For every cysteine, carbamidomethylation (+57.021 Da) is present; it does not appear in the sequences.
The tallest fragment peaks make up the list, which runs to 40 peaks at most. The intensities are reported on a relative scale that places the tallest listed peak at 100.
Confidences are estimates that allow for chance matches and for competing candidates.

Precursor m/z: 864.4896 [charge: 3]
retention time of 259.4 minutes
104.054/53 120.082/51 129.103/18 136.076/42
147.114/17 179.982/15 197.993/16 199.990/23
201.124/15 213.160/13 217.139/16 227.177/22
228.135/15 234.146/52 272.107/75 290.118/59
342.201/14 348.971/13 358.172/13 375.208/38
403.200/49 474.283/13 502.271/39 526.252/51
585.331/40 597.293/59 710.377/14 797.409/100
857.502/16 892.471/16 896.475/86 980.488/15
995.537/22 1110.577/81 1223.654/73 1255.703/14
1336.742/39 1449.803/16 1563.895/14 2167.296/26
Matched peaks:
mz,ion
147.114,y1
234.146,y2
526.252,y4
597.293,y5
710.377,y6
797.409,y7
896.475,y8
995.537,y9
1110.577,y10
1223.654,y11
1336.742,y12
1449.803,y13
290.118,b3
403.200,b4
502.271,b5
1255.703,b14
129.103,y1-H2O
272.107,b3-H2O
375.208,a4
201.124,int(SL)
213.160,int(IV)
227.177,int(IL)
228.135,int(VGA)
342.201,int(LLD)
104.054,immonium M
136.076,immonium Y
Shortlist:
#1 GTMIVGAATGGILLLLDVVSLAYESK - almost certain
Formula: C117H199N27O36S | Monoisotopic mass: 2590.4292 Da | Precursor error: +6.9 ppm | Share of listed intensity explained: 79% | Bonds covered: 15 of 25 | Measured neutral mass: 2590.447 Da

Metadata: The material is from Homo sapiens. Recorded for this sample: material: cell line; strain: TYKNU. The sample was digested using trypsin. Fragmented by HCD.